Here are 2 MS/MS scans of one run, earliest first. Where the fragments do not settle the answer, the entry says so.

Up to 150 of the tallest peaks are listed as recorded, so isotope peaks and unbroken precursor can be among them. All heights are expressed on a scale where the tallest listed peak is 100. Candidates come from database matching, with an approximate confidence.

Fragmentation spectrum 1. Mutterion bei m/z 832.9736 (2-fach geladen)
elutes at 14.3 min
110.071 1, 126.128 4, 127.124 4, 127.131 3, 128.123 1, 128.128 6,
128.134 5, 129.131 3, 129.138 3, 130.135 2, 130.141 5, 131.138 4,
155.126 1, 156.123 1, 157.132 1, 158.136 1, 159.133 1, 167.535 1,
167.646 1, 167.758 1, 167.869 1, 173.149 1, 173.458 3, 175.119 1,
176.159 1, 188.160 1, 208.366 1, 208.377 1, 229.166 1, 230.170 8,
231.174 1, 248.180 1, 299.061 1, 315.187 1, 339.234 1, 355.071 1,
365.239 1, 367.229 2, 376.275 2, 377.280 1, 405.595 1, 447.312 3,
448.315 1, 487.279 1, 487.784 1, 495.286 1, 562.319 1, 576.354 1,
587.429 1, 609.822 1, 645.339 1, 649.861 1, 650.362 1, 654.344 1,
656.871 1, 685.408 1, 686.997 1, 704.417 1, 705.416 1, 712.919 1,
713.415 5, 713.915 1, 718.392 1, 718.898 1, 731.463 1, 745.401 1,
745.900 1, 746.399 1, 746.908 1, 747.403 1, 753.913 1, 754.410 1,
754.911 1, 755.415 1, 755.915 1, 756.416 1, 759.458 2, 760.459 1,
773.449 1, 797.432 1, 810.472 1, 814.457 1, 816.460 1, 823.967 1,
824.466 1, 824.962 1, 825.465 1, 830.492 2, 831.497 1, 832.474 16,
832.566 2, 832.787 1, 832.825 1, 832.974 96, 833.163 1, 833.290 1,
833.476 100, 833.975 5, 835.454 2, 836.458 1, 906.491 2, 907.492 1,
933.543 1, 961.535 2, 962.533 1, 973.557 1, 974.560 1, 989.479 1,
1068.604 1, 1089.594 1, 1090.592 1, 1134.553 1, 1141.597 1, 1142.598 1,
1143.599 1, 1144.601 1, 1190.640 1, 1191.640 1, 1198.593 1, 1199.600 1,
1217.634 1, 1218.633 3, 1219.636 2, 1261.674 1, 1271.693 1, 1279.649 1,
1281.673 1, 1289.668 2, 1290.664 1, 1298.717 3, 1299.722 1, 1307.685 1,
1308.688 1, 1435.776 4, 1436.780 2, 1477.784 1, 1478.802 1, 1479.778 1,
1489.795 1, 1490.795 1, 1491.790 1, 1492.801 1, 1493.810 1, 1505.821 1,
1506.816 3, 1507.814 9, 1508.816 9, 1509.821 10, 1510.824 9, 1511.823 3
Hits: no confident match
Measured neutral mass: 1663.933 Da

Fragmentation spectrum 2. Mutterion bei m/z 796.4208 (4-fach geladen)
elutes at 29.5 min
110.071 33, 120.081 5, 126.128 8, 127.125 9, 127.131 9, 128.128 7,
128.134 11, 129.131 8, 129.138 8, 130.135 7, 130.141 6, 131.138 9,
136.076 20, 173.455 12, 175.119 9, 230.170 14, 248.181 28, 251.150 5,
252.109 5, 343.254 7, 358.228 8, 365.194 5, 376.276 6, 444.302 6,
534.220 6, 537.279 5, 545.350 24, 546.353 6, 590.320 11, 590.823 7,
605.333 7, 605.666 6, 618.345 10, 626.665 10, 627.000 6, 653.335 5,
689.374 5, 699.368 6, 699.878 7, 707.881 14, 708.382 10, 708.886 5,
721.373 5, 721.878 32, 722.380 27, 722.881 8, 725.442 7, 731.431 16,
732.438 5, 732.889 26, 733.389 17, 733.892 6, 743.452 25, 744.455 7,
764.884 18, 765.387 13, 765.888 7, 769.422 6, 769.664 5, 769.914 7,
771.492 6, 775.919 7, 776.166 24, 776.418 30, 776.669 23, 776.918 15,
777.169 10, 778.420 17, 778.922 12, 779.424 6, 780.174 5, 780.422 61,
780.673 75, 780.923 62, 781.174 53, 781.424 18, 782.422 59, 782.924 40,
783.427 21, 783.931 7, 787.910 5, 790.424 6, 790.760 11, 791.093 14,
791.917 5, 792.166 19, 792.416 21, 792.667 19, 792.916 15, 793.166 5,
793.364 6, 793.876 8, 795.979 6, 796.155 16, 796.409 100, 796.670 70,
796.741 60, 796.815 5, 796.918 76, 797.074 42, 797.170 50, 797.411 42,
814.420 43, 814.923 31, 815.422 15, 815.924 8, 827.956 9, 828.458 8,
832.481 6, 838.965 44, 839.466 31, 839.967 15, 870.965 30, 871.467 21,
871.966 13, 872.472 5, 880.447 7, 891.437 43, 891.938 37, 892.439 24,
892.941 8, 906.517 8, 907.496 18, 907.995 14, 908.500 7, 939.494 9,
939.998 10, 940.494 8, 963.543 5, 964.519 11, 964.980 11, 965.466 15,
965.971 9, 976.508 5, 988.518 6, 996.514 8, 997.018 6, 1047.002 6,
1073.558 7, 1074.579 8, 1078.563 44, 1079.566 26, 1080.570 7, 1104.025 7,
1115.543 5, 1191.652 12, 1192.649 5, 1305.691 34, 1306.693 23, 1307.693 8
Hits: no confident match
Measured neutral mass: 3181.654 Da

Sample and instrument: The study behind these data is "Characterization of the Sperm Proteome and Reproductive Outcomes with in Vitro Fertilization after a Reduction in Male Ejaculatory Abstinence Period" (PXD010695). The sample was obtained from Homo sapiens. Conditions of this sample: material: sperm from semen; clinical group: normal. Proteolytic enzyme: trypsin. The mass spectrometer used was Orbitrap Fusion, with HCD as the fragmentation method.